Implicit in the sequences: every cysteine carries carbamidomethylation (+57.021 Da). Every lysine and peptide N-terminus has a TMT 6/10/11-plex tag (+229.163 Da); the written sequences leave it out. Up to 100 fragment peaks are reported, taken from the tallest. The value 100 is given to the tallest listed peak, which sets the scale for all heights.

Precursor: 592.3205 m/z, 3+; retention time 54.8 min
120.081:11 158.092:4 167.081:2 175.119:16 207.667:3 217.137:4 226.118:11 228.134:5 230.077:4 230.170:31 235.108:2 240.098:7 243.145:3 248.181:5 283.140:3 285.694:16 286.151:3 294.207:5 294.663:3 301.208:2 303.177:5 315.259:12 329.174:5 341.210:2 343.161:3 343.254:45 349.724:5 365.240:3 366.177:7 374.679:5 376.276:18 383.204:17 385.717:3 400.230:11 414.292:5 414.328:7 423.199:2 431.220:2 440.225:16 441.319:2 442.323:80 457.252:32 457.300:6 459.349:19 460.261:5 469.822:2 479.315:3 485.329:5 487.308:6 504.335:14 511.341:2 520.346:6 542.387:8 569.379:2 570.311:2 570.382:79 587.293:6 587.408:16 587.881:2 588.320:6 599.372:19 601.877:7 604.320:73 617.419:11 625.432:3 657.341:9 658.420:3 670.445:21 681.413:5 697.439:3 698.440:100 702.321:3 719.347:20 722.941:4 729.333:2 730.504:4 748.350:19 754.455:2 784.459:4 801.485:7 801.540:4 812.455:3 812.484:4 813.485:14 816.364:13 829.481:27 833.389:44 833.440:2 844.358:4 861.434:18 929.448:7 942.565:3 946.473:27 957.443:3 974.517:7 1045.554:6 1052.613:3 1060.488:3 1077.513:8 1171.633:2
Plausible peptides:
- LVQQMLNDFGPQR (99%)
Mods: only the fixed ones
Formula: C75[13C]4H128N21[15N]O22S
Calculated mass: 1773.9399 Da
Precursor error: -0.1 ppm
From protein: Uroporphyrinogen decarboxylase (Urod, P32362)
Taxon: Rattus norvegicus
Neutral mass: 1773.940 Da
Peaks accounted for: 120.081 imm F, 158.092 y1-NH3, 175.119 y1, 226.118 int PQ, 228.134 int VQ, 230.077 int ND, 230.170 intact tag, 283.140 int GPQ, 286.151 y2-NH3, 303.177 y2, 315.259 a1, 343.161 int LND, 343.254 b1, 383.204 y3-NH3, 400.230 y3, 414.328 a2, 440.225 y4-NH3, 442.323 b2, 457.252 y4, 542.387 a3, 570.382 b3, 587.293 y5-NH3, 604.320 y5, 670.445 a4, 681.413 b4-NH3, 698.440 b4, 702.321 y6-NH3, 719.347 y6, 801.485 a5, 812.455 b5-NH3, 816.364 y7-NH3, 829.481 b5, 833.389 y7, 929.448 y8-NH3, 942.565 b6, 946.473 y8, 1060.488 y9-NH3, 1077.513 y9, 1171.633 b8

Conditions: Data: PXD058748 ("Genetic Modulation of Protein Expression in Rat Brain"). The biological material was derived from Rattus norvegicus. Recorded for this sample: material: whole brain. The proteins underwent trypsin digestion. MS2 spectra: HCD, acquired on Orbitrap Fusion.